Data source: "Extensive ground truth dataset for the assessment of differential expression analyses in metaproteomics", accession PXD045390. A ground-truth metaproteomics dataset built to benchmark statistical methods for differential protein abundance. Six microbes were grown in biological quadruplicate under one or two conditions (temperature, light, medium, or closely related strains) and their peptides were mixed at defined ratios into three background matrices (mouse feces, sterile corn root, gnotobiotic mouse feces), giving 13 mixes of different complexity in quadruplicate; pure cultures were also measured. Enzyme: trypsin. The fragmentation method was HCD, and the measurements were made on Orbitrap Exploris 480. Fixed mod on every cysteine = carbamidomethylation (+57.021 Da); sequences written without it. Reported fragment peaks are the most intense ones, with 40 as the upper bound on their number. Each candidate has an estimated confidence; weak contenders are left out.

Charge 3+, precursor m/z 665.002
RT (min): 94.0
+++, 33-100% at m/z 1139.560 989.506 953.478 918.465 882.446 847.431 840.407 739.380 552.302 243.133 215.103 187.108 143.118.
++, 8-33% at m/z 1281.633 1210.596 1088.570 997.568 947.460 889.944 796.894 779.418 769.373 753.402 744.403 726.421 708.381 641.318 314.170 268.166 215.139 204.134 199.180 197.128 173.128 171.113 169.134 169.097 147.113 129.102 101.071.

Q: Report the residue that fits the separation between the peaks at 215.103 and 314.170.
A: The difference is 99.067, which corresponds to valine (V), residue mass 99.068.

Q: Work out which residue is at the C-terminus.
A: It is lysine (K).

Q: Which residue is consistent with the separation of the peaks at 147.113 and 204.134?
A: The residue matching the gap of 57.021 is glycine (G), residue mass 57.021.

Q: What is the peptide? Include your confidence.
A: VDVSDPVAAWAEHNANLGK [0.90]

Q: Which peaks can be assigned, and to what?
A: 215.103 (b2) | 739.380 (y14 2+) | 187.108 (a2) | 143.118 (int. VA-CO) | 953.478 (y9) | 840.407 (y16 2+) | 1139.560 (y10) | 882.446 (y8) | 1210.596 (y11) | 1281.633 (y12) | 204.134 (y2) | 129.102 (y1-H2O) | 169.134 (int. PV-CO) | 314.170 (b3) | 889.944 (y17 2+) | 171.113 (int. VA) | 796.894 (y15 2+) | 641.318 (y12 2+) | 197.128 (int. PV) | 147.113 (y1) | 268.166 (int. PVA) | 947.460 (y18 2+) | 753.402 (y7)
Probably co-isolated: ELVAAGDWAGITK (2+), giving 243.133 (b2) | 847.431 (y8) | 918.465 (y9) | 989.506 (y10) | 1088.570 (y11)